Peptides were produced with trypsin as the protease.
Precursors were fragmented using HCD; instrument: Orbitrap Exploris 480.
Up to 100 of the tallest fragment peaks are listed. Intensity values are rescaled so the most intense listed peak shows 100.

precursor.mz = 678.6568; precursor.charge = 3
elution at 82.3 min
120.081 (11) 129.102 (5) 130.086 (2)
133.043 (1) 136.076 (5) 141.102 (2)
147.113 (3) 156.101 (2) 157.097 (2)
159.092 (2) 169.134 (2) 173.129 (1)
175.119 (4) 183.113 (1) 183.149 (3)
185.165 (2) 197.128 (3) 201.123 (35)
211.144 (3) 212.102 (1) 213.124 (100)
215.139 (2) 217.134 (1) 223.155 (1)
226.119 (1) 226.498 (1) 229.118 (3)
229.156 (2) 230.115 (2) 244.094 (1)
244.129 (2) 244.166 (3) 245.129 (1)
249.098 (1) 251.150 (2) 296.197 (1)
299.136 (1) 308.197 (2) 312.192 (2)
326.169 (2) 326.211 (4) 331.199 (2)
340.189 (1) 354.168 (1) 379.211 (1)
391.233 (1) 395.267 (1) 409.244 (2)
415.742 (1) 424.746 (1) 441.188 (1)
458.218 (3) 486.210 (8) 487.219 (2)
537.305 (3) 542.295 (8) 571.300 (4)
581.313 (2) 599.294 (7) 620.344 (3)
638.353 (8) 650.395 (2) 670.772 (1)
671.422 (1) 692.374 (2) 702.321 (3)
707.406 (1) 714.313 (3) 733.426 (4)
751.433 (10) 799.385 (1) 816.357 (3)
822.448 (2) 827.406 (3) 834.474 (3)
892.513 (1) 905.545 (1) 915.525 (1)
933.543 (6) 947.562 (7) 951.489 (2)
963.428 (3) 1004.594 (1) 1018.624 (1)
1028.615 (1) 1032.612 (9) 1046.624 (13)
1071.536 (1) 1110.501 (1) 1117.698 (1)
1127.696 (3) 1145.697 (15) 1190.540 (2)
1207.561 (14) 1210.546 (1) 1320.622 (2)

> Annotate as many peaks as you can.
immonium F at 120.081 | y1-H2O at 129.102 | y1-NH3 at 130.086 | immonium C(cam) at 133.043 | immonium Y at 136.076 | y1 at 147.113 | y3-H2O 2+ at 157.097 | a2 at 201.123 | b2 at 229.118 | y2 at 244.166 | internal PNS at 299.136 | y3 at 331.199 | internal QHI at 379.211 | internal GYQH at 486.210 | y5 at 542.295 | y6 at 702.321 | b6 at 714.313 | y7 at 816.357 | b7 at 827.406 | y8 at 963.428 | b9 at 1071.536 | y9 at 1110.501 | y10-NH3 at 1190.540 | y10 at 1207.561 | y11 at 1320.622

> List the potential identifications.
DIGYQHIPFFNC[Carbamidomethyl]PNSPK
Certainty: very high, 99%

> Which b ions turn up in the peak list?
b2, b6, b7 and b9.

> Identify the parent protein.
Mannosyltransferase ktr4 (KTR4, A0ABP0C8J8, Sporothrix eucalyptigena), residues 345 to 361; number of other genes with the same peptide: 1.

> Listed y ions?
y1, y2, y3, y5, y6, y7, y8, y9, y10 and y11.